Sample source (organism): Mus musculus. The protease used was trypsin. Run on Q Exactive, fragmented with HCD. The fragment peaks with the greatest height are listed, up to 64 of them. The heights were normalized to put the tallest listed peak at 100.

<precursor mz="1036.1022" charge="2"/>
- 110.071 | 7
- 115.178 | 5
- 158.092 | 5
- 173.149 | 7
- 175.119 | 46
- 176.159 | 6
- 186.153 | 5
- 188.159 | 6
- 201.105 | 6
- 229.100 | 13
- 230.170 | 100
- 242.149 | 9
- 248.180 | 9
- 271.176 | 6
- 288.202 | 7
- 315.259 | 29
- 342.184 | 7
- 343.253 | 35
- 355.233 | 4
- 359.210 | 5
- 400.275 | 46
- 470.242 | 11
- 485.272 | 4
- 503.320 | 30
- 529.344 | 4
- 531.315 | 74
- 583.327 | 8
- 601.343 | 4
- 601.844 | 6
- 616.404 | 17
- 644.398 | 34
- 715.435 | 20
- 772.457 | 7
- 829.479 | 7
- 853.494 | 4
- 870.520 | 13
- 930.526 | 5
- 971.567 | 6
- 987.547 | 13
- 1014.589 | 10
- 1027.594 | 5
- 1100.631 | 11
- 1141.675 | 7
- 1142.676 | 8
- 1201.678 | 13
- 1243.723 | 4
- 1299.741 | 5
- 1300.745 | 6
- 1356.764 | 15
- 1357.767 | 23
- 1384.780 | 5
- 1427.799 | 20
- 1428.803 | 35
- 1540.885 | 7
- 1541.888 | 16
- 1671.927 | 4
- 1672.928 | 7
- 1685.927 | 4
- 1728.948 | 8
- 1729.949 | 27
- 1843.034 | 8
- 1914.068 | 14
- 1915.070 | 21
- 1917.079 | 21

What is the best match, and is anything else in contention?
  (+229.16)-LGMIAGGTGITPMLQLIR (confidence 99%)

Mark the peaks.
175.119 is y1 | 288.202 is y2 | 529.344 is y4 | 870.520 is y7 | 971.567 is y8 | 1141.675 is y10 | 1299.741 is y12 | 1356.764 is y13 | 1427.799 is y14 | 1540.885 is y15 | 1671.927 is y16 | 1728.948 is y17 | 343.253 is b1 | 400.275 is b2 | 531.315 is b3 | 644.398 is b4 | 715.435 is b5 | 772.457 is b6 | 829.479 is b7 | 930.526 is b8 | 987.547 is b9 | 1100.631 is b10 | 1201.678 is b11 | 158.092 is y1-NH3 | 271.176 is y2-NH3 | 853.494 is y7-NH3 | 315.259 is a1 | 503.320 is a3 | 616.404 is a4 | 1027.594 is precursor-NH3++ | 201.105 is PM-CO internal | 229.100 is PM internal | 242.149 is LQ internal | 342.184 is PML internal | 355.233 is LQL internal | 470.242 is PMLQ internal | 583.327 is PMLQL internal | 230.170 is intact tag | 1142.676 is y10 13C | 1300.745 is y12 13C | 1357.767 is y13 13C | 1672.928 is y16 13C

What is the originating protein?
NADH-cytochrome b5 reductase 2 (Cyb5r2, Q3KNK3), residues 150 to 167 (other genes whose proteins hold it: 1).